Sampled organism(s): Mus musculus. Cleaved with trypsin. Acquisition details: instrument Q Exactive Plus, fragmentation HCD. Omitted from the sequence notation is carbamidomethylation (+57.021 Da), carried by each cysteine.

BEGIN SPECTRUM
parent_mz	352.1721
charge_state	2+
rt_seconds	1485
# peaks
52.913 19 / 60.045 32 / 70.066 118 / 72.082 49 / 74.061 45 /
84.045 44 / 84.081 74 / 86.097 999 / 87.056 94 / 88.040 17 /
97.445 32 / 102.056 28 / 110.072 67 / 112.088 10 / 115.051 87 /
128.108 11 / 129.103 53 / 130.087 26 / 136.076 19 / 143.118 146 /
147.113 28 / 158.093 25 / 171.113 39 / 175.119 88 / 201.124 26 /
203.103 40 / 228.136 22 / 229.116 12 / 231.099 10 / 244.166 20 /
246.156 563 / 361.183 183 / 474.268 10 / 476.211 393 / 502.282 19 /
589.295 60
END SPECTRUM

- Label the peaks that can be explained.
  86.097 [imm(L/I)], 246.156 [y2], 476.211 [y4], 361.183 [y3], 143.118 [internal GL-CO], 87.056 [a2], 175.119 [y1], 115.051 [b2], 589.295 [y5], 171.113 [internal GL], 158.093 [y1-NH3], 228.136 [b3], 88.040 [imm(D)], 112.088 [imm(R-NH3)]

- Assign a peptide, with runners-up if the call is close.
  GGLDN(+0.98)AR
Est. probability: 99%

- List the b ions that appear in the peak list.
  b2 and b3.

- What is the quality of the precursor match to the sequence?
  The theoretical value, m/z 352.1721, yields a relative error of 0.0 ppm.